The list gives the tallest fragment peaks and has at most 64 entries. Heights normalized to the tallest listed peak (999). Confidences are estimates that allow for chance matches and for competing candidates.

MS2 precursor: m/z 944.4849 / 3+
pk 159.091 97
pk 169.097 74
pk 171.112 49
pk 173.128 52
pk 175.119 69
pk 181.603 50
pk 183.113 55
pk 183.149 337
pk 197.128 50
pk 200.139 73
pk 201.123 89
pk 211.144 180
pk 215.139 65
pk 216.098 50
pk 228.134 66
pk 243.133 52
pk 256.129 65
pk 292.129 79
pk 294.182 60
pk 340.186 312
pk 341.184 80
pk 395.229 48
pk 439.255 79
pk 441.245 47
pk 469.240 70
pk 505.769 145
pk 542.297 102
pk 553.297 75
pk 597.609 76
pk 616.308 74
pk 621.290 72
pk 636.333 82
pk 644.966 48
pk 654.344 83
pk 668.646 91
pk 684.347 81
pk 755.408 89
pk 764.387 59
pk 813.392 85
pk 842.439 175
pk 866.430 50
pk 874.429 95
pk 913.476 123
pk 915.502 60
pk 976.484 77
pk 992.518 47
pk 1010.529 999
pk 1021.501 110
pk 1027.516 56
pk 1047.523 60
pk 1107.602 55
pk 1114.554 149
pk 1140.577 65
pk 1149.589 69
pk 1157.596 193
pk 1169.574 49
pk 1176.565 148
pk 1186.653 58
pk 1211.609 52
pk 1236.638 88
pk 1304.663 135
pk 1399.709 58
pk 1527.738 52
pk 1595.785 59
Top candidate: PIEVNTPDKLEYQFFPASGGVFTFK
How sure: 0.99
Other possibilities: none
Elemental formula: C135H195N29O38
Intensity explained: 67%
Backbone bonds with an ion: 18 of 24
Observed mass: 2830.433 Da
Assignments:
169.097  int PA
183.149  a2+
211.144  b2+
215.139  int IE-CO
216.098  int NT
243.133  int IE
256.129  int PAS
292.129  int YQ
294.182  y2+
340.186  b3+
341.184  y6-NH3++
395.229  y3+
439.255  b4+
469.240  int PASGGV
505.769  y10++
542.297  y4+
553.297  b5+
636.333  b6-H2O+
654.344  b6+
755.408  y7+
764.387  b13++
842.439  y8+
866.430  b8+
874.429  y23+++
913.476  y9+
992.518  y10-H2O+
1010.529  y10+
1107.602  b10+
1140.577  y11-NH3+
1157.596  y11+
1236.638  b11+
1304.663  y12+
1399.709  b12+
1595.785  y14+

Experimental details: The sample under study is from Drosophila melanogaster. Conditions of this sample: material: ovary; genotype: transgenic Zucchini-TurboID; treatment: bait: Zucchini-TurboID; extract: streptavidin-enriched biotinylated peptides. Protein cleavage by trypsin. Fragmentation by HCD; spectra measured on Orbitrap Eclipse.